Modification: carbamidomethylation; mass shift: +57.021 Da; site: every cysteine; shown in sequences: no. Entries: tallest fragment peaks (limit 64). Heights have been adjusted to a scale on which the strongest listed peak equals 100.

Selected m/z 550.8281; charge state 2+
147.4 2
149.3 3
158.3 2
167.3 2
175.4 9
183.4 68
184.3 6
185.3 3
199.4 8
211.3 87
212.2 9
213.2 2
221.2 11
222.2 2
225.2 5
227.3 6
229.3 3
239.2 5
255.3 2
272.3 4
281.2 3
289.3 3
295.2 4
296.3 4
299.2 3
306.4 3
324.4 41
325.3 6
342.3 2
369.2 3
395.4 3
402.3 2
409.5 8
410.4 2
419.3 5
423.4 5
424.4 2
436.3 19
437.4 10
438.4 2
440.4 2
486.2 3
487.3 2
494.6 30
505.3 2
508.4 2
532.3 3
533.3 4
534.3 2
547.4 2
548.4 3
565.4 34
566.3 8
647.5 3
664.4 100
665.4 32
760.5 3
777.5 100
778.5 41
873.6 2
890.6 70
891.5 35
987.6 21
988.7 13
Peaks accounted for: 175.4 is y1; 183.4 is a2; 211.3 is b2; 272.3 is y2-17; 289.3 is y2; 296.3 is a3; 306.4 is b3-18; 324.4 is b3; 409.5 is a4; 436.3 is y3; 494.6 is y8^2; 547.4 is y4-18; 548.4 is y4-17; 565.4 is y4; 566.3 is y4 M+1; 664.4 is y5; 665.4 is y5 M+1; 760.5 is y6-17; 777.5 is y6; 778.5 is y6 M+1; 873.6 is y7-17; 890.6 is y7; 891.5 is y7 M+1; 987.6 is y8; 988.7 is y8 M+1
ID: LPLIVEFNR
Certainty: almost certain, 99%
Mods: none
Molecular formula: C52H85N13O13
Monoisotopic mass: 1099.6390 Da
Precursor error: +2.4 ppm
Bond coverage: 8 of 8
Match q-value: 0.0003
Taxon: Trypanosoma brucei
Measured neutral mass: 1099.642 Da
Residues whose order the peaks leave open: none

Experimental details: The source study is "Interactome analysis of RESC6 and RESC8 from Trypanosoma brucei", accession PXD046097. Sample origin: Trypanosoma brucei. Sample conditions: strain: procyclic form 29-13; material: mitochondrial extract; extract: streptavidin pulldown of biotinylated proteins; genotype: RESC6-TurboID, RESC14 RNAi. The protein sample was treated with trypsin for digestion. Precursors were fragmented using HCD; instrument: Orbitrap Fusion Lumos. Low-resolution MS/MS; allow 0.5 m/z on fragment masses.